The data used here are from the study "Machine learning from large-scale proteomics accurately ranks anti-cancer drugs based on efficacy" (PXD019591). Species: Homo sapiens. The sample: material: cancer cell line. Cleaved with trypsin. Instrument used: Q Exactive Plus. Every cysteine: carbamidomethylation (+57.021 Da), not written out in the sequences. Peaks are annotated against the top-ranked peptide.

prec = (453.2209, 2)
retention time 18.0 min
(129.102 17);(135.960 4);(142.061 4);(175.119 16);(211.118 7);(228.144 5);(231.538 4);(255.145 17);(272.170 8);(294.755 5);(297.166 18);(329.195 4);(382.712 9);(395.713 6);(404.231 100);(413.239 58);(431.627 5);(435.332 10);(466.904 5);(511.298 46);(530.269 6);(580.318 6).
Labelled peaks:
| m/z | ion |
|---|---|
| 175.119 | y1 |
| 272.170 | y2 |
| 511.298 | y5 |
| 228.144 | b2 |
| 255.145 | y2-NH3 |
| 580.318 | y6-H3PO4 |
| 211.118 | b2-NH3 |
| 297.166 | b3-H3PO4 |
| 404.231 | p-H3PO4^2 |
Ranking: {"ARS[Phospho]PAAPR": "high"}
Molecular formula: C34H61N14O13P
Calculated monoisotopic mass: 904.4280 Da
Explained intensity: 62%
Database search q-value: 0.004
From protein: GAS2-like protein 1 (GAS2L1, Q99501)
Residues: 477-484